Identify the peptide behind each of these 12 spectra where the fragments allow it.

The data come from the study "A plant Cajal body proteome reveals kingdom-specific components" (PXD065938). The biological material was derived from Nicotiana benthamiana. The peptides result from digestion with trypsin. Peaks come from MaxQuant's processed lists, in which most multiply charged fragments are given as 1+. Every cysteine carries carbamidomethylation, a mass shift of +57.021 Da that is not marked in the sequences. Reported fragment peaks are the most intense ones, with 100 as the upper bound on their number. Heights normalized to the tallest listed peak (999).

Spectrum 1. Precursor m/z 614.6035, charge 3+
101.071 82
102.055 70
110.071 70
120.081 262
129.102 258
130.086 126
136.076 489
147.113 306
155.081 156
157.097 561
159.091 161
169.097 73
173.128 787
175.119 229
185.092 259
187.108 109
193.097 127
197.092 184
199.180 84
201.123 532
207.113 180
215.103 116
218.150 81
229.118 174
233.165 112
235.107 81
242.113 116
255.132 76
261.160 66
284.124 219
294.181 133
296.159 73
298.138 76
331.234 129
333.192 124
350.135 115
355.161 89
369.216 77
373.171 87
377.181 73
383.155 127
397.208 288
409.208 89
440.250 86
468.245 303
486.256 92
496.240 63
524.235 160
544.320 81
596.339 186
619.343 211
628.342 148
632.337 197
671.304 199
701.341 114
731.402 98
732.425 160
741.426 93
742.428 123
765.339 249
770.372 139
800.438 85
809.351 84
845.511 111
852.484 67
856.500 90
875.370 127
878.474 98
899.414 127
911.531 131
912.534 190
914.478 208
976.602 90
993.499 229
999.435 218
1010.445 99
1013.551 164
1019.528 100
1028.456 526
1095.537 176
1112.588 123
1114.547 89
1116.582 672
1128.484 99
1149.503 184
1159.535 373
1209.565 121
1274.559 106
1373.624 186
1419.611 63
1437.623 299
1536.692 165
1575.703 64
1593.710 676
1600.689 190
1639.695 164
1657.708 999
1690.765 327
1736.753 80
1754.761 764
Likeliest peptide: SPGYYDGRYW(ox)TM(ox)WK, 70%
Neutral mass: 1840.789 Da
Assignments: 129.102 y1-H2O; 130.086 y1-NH3; 136.076 Imm-Y; 147.113 y1; 157.097 a2; 159.091 Imm-W; 185.092 b2; 242.113 b3; 333.192 y2; 765.339 y5-H2O; 1095.537 y8-CH4SO; 1159.535 y8; 1274.559 y9; 1373.624 y10-CH4SO; 1419.611 y10-H2O; 1437.623 y10; 1536.692 y11-CH4SO; 1593.710 y12-CH4SO; 1600.689 y11; 1639.695 y12-H2O; 1657.708 y12; 1690.765 y13-CH4SO; 1736.753 y13-H2O; 1754.761 y13

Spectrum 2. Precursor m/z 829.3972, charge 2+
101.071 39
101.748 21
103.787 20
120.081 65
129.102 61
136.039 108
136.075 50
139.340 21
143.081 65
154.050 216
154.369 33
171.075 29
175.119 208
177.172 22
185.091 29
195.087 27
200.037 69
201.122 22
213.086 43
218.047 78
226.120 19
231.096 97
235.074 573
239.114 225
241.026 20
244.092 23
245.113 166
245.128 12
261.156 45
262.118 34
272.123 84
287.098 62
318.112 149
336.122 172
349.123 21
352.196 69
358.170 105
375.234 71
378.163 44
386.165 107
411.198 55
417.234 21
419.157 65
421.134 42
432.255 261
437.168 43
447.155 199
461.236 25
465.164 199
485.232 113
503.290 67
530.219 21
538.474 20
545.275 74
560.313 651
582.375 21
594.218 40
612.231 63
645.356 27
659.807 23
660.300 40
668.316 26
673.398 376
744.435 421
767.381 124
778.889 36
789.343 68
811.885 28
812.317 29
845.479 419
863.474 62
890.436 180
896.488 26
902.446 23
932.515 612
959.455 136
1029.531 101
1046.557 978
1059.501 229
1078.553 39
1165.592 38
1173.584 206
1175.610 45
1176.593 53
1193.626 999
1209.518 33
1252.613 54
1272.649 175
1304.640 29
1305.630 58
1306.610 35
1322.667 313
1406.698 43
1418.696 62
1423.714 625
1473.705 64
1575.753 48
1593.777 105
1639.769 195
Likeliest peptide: no confident match
Neutral mass: 1656.780 Da

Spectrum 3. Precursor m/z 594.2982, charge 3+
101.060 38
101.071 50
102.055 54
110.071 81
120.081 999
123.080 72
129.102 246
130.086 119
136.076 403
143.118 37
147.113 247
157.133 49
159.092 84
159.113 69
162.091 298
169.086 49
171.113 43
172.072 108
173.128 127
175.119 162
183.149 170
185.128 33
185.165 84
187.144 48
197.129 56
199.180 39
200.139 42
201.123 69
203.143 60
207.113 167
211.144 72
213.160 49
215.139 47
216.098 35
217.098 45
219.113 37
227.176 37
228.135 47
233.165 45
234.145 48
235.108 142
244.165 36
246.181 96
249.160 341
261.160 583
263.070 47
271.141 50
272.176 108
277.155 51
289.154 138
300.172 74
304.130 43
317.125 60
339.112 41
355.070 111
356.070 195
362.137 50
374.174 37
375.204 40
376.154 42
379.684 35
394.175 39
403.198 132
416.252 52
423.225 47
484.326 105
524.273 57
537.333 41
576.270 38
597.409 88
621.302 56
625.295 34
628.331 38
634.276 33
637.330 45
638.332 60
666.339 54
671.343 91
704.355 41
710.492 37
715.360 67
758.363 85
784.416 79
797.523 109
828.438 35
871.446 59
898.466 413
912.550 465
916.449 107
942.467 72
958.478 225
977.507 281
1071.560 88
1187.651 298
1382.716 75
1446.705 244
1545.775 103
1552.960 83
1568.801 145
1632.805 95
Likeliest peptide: FSVDM(ox)LLSLHNLCSK at M+1, 99%
PTMs: oxidation on M5 | Elemental formula: C77H126N20O24S2 | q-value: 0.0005 | Neutral mass: 1779.873 Da (M+1 peak) | Order not shown by the fragments: M5-L6, N11-L12
Assignments: 110.071 Imm-H; 120.081 Imm-F; 129.102 y1-H2O; 130.086 y1-NH3; 147.113 y1; 207.113 a2; 217.098 b2-H2O; 234.145 y2; 235.108 b2; 362.137 internal VDM(ox); 376.154 internal DM(ox)L; 379.684 y6^2; 394.175 y3; 621.302 y5; 666.339 y11^2; 758.363 y6; 871.446 y7; 958.478 y8; 1071.560 y9; 1382.716 y12-CH4SO; 1446.705 y12; 1545.775 y13; 1568.801 y14-CH4SO; 1632.805 y14

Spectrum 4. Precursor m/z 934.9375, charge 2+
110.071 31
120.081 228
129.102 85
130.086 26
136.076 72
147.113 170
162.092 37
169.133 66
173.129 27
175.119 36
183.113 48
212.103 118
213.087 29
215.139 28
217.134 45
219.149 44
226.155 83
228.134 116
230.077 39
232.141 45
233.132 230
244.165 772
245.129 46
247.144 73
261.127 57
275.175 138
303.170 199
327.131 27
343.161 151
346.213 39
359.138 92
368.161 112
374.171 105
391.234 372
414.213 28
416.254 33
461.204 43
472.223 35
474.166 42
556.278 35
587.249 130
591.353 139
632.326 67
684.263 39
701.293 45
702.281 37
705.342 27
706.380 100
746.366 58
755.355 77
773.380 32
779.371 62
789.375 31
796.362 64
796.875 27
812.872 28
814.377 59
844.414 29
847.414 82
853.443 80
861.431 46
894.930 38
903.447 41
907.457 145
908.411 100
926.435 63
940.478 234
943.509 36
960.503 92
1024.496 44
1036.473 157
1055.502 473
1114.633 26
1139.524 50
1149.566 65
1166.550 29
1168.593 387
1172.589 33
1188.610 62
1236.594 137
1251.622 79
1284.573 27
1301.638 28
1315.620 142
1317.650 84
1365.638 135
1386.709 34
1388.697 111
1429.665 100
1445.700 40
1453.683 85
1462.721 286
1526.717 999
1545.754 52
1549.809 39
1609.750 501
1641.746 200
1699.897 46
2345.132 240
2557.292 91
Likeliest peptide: LNDPNMQDSFDSIFPK at M+1, 85%
PTMs: none | Elemental formula: C82H122N20O28S | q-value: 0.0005 | Neutral mass: 1867.860 Da (M+1 peak) | Order not shown by the fragments: L1-N2, P4-Q7, S12-I13
Assignments: 120.081 Imm-F; 129.102 y1-H2O; 130.086 y1-NH3; 147.113 y1; 226.155 y2-H2O; 228.134 b2; 244.165 y2; 327.131 internal NDP; 343.161 b3; 391.234 y3; 591.353 y5; 706.380 y6; 853.443 y7; 940.478 y8; 1055.502 y9

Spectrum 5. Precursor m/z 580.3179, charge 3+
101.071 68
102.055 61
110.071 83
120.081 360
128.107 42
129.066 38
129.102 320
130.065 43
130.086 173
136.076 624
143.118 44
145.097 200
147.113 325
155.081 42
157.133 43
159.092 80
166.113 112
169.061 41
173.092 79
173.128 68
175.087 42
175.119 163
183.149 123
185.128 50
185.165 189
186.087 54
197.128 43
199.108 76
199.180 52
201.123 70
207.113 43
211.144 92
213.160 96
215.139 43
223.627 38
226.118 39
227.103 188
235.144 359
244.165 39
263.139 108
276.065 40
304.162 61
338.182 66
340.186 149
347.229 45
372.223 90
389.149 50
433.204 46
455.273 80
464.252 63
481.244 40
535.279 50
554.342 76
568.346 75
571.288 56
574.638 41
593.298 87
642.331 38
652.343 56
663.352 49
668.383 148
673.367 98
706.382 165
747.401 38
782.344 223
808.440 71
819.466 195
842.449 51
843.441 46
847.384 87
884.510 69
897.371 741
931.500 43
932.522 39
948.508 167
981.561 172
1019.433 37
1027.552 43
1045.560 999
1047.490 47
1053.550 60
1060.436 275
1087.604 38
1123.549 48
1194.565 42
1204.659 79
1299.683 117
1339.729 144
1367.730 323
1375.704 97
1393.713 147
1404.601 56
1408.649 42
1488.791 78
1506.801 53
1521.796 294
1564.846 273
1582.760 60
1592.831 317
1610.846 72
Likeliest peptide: (ac)-RQIPDRPLWYPGAK, 85%
PTMs: acetylation on the N-terminus | Elemental formula: C81H123N23O20 | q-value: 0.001 | Neutral mass: 1737.932 Da | Order not shown by the fragments: R1-I3, P4-D5, P7-W9, P11-G12
Assignments: 101.071 Imm-Q; 129.102 y1-H2O; 130.086 y1-NH3; 136.076 Imm-Y; 147.113 y1; 159.092 Imm-W; 201.123 y2-NH3; 226.118 internal PGA; 372.223 y4; 574.638 precursor-NH3^3; 652.343 b5; 808.440 b6; 931.500 y8; 1087.604 y9; 1204.659 b9; 1299.683 y11; 1339.729 a10; 1367.730 b10; 1521.796 b12; 1564.846 a13; 1592.831 b13

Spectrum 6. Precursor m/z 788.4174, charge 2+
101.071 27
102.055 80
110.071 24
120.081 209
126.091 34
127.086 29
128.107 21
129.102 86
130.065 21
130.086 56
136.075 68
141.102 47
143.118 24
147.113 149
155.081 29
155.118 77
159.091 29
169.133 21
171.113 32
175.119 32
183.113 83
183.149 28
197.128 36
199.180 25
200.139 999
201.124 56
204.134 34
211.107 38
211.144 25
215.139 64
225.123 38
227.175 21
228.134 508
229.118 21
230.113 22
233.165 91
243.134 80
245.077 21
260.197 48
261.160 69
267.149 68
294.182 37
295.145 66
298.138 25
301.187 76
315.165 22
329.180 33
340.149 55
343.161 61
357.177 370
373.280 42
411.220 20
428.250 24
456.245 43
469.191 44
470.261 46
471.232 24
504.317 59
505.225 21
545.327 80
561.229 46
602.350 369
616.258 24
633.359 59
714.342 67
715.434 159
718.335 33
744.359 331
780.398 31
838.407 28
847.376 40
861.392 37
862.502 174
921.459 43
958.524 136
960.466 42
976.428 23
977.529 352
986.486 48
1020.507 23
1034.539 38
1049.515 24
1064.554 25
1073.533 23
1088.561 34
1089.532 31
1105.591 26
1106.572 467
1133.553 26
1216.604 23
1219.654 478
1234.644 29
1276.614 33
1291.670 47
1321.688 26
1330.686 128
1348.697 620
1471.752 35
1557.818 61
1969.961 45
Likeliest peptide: NIELEDFIGGDLIK, 99%
PTMs: none | Elemental formula: C71H114N16O24 | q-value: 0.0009 | Neutral mass: 1574.820 Da | Order not shown by the fragments: N1-I2, G10-D11
Assignments: 102.055 Imm-E; 120.081 Imm-F; 129.102 y1-H2O; 130.086 y1-NH3; 143.118 internal IG-CO; 147.113 y1; 171.113 internal IG; 199.180 internal LI-CO; 200.139 a2; 201.124 internal DL-CO; 211.107 b2-NH3; 215.139 internal IE-CO; 225.123 internal IE-H2O; 227.175 internal LI; 228.134 b2; 229.118 internal DL; 233.165 internal FI-CO; 243.134 internal IE; 245.077 internal ED; 260.197 y2; 261.160 internal FI; 329.180 a3; 340.149 b3-NH3; 343.161 internal IGGD; 357.177 b3; 373.280 y3; 470.261 b4; 505.225 internal LEDF; 545.327 y5; 602.350 y6; 715.434 y7; 861.392 b7; 862.502 y8; 977.529 y9; 1088.561 y10-H2O; 1106.572 y10; 1219.654 y11; 1330.686 y12-H2O; 1348.697 y12

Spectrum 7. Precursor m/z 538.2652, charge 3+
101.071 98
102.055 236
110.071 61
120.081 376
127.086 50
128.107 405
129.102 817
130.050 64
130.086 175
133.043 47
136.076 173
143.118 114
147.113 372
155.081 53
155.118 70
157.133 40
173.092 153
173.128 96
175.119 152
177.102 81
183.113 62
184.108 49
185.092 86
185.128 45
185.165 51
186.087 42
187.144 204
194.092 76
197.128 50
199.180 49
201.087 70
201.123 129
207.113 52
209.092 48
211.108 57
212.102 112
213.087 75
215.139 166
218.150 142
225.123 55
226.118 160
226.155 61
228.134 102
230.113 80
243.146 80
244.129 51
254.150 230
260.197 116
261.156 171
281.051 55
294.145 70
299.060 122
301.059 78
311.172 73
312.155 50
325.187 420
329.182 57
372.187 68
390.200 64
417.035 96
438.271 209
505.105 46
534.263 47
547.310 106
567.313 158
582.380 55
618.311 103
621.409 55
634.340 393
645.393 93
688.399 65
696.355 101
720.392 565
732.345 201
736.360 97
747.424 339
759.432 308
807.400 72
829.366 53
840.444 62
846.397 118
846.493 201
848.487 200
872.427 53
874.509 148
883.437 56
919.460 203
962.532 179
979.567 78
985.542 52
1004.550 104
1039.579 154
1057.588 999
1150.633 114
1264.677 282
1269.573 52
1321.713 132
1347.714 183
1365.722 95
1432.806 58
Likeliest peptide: (+26)-VQALEEANNDLENK, 90%
PTMs: an acetaldehyde adduct on the N-terminus | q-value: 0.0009 | Neutral mass: 1611.774 Da | Order not shown by the fragments: V1-Q2, D10-L11
Assignments: 101.071 Imm-Q; 102.055 Imm-E; 129.102 y1-H2O; 130.086 y1-NH3; 147.113 y1; 226.155 a2; 243.146 y2-H2O; 244.129 y2-NH3; 254.150 b2; 261.156 y2; 325.187 b3; 372.187 y3-H2O; 390.200 y3; 438.271 b4; 567.313 b5; 618.311 y5; 696.355 b6; 732.345 y6; 829.366 y7-NH3; 846.397 y7

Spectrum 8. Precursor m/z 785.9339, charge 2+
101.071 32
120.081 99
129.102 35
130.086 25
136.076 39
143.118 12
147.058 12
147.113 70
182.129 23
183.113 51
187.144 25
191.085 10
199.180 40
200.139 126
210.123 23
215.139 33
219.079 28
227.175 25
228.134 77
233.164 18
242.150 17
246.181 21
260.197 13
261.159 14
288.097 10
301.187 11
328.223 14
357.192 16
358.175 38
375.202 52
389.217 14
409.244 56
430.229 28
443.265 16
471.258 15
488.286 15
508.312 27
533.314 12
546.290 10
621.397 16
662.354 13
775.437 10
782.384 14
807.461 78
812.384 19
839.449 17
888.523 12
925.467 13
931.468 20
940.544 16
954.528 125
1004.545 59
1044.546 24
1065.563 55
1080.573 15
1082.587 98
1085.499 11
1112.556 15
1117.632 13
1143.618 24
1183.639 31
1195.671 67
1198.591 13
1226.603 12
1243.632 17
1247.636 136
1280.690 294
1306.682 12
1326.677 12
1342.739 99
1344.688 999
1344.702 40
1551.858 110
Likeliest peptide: QVFLQFGEIVYVK at M+1, 90%
PTMs: none | Elemental formula: C77H116N16O19 | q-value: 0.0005 | Neutral mass: 1569.853 Da (M+1 peak) | Order not shown by the fragments: Q1-V2, G7-E8
Assignments: 101.071 a1; 120.081 Imm-F; 129.102 y1-H2O; 130.086 y1-NH3; 136.076 Imm-Y; 147.113 y1; 200.139 a2; 210.123 b2-H2O; 228.134 b2; 246.181 y2; 357.192 b3-H2O; 358.175 b3-NH3; 375.202 b3; 389.217 internal FLQ; 409.244 y3; 471.258 b4-NH3; 488.286 b4; 508.312 y4; 621.397 y5; 807.461 y7; 931.468 b8-H2O; 954.528 y8; 1044.546 b9-H2O; 1065.563 y9-NH3; 1082.587 y9; 1143.618 b10-H2O; 1195.671 y10; 1306.682 b11-H2O; 1342.739 y11

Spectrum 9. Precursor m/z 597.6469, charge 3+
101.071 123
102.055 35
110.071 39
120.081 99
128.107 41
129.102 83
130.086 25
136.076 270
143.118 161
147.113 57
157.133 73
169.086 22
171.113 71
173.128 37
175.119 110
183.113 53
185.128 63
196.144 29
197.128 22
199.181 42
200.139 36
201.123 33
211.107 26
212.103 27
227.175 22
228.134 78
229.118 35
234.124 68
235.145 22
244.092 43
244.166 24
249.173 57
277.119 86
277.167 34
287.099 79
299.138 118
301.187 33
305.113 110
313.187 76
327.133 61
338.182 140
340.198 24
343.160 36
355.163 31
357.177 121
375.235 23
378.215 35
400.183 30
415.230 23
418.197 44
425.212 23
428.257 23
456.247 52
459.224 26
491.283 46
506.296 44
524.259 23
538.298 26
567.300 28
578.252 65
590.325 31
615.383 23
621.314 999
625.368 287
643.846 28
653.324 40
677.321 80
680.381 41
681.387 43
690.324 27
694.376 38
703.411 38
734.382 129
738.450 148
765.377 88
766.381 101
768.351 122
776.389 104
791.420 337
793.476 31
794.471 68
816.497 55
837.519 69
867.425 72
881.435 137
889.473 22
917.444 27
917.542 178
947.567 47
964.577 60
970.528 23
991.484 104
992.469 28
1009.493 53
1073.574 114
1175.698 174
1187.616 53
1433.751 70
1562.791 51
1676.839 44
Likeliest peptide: LNEFVNPNKPIADYR at M+1, 99%
PTMs: none | Elemental formula: C81H124N22O24 | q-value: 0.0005 | Neutral mass: 1789.919 Da (M+1 peak) | Order not shown by the fragments: P7-K9, P10-D13
Assignments: 102.055 Imm-E; 120.081 Imm-F; 136.076 Imm-Y; 175.119 y1; 200.139 a2; 211.107 b2-NH3; 228.134 b2; 338.182 y2; 357.177 b3; 643.846 y11^2; 734.382 y6; 1073.574 y9; 1187.616 y10; 1433.751 y12; 1562.791 y13; 1676.839 y14

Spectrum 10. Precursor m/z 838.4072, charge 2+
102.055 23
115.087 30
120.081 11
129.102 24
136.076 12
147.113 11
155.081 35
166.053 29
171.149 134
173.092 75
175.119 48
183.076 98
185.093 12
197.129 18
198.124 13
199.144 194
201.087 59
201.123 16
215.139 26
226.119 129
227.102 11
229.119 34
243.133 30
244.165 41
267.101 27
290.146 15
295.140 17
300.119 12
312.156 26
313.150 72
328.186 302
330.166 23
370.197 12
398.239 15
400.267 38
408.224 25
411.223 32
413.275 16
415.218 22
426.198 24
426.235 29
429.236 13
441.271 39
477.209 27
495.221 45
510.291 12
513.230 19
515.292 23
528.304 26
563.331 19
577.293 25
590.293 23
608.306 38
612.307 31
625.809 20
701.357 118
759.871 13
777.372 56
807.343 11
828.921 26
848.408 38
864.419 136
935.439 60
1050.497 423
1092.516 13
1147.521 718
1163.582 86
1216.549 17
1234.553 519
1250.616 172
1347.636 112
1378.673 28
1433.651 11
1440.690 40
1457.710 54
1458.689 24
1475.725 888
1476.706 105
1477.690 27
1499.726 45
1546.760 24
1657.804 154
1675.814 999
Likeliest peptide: (ac)-SAPQSIWYGEDRPK, 80%
Neutral mass: 1674.800 Da
Assignments: 102.055 a1; 129.102 y1-H2O; 136.076 Imm-Y; 147.113 y1; 173.092 a2; 183.076 b2-H2O; 201.087 b2; 244.165 y2; 295.140 internal PQS-H2O; 313.150 internal PQS; 400.267 y3; 426.198 b4; 426.235 internal PQSI; 495.221 b5-H2O; 513.230 b5; 515.292 y4; 608.306 b6-H2O; 625.809 y10^2; 701.357 y6; 864.419 y7; 1050.497 y8; 1163.582 y9; 1250.616 y10; 1378.673 y11; 1457.710 y12-H2O; 1458.689 y12-NH3; 1475.725 y12; 1546.760 y13; 1675.814 precursor

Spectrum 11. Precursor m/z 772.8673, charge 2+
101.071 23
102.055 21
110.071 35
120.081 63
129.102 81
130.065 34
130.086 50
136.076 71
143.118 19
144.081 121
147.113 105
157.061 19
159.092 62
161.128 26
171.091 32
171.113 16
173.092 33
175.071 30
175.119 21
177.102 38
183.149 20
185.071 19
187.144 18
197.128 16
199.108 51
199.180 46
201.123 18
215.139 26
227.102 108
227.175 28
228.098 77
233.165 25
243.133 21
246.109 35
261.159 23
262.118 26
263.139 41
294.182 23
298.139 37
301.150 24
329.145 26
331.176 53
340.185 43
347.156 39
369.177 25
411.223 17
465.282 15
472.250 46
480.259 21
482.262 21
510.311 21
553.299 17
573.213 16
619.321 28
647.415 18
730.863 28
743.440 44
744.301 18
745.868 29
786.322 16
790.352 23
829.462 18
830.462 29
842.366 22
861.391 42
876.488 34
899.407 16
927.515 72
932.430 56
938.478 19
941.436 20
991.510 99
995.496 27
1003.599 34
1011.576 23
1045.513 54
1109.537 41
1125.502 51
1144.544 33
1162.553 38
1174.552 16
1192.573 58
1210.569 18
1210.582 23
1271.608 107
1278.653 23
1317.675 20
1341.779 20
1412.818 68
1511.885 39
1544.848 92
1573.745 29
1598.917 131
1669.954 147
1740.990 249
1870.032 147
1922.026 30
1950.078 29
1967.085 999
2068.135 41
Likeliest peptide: SSPPP(ox)RPPNYTCR, 10%; alternatively SSPPPRP(ox)PNYTCR, 10%; alternatively SSPPPRPP(ox)NYTCR, 10%
Too few site-determining ions to place the modification firmly.
Neutral mass: 1543.720 Da
Assignments, taking the likeliest candidate: 136.076 Imm-Y; 157.061 b2-H2O; 175.071 b2; 175.119 y1; 369.177 b4; 1109.537 b10; 1192.573 b11-H2O; 1210.582 b11

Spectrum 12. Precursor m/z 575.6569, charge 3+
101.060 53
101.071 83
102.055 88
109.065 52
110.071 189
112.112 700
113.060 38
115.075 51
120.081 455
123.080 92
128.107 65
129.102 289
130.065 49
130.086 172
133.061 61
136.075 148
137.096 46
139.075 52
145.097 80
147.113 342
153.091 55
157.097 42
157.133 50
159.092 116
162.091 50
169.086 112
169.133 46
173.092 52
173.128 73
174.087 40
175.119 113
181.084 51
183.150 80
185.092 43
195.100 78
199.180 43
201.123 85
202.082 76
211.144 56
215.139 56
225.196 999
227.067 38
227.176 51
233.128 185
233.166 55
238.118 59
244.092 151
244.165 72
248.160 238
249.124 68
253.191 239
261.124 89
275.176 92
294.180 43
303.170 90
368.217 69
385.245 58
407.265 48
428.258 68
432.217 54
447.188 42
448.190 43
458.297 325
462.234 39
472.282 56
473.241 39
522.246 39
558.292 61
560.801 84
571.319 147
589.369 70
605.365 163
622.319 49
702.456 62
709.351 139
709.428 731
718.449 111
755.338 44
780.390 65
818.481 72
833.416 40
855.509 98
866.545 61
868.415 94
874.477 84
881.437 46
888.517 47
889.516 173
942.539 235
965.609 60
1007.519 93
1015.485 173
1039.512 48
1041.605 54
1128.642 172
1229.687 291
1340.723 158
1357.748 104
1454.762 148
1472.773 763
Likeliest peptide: (+26)-LLDQTSVSHLFPITK, 75%
Neutral mass: 1723.949 Da
Assignments: 101.071 Imm-Q; 110.071 Imm-H; 112.112 a1; 120.081 Imm-F; 129.102 y1-H2O; 130.086 y1-NH3; 147.113 y1; 183.150 internal PI-CO; 211.144 internal PI; 215.139 internal IT; 225.196 a2; 244.092 internal DQ; 248.160 y2; 253.191 b2; 294.180 y5-H2O^2; 368.217 b3; 428.258 y7^2; 458.297 y4; 560.801 b10^2; 605.365 y5; 718.449 y6; 855.509 y7; 942.539 y8; 1007.519 b9; 1041.605 y9; 1128.642 y10; 1229.687 y11; 1340.723 y12-NH3; 1357.748 y12; 1454.762 y13-H2O; 1472.773 y13